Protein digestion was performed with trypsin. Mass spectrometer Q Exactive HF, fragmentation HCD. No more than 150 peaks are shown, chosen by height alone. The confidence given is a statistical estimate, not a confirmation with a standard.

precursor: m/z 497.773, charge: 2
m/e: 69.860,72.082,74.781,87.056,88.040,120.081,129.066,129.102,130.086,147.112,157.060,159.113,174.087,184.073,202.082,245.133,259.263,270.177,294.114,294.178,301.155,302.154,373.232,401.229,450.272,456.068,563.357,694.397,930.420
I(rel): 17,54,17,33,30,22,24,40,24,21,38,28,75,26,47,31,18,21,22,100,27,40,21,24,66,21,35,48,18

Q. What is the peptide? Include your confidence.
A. NSVMLGVFK
Posterior probability: 0.99
Runners-up: n/a

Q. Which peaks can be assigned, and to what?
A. y2 294.178 | a2 174.087 | y4 450.272 | imm. V 72.082 | y6 694.397 | b2 202.082 | y1-H2O 129.102 | MLG internal 302.154 | y5 563.357 | a1 87.056 | ML internal 245.133 | b3 301.155 | b2-H2O 184.073 | y1-NH3 130.086 | imm. F 120.081 | y1 147.112

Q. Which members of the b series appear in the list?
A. b2 and b3.

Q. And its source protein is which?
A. Tyrosine-protein kinase CpsD (cpsD, Q9AHD2, Streptococcus pneumoniae), residues 76 to 84.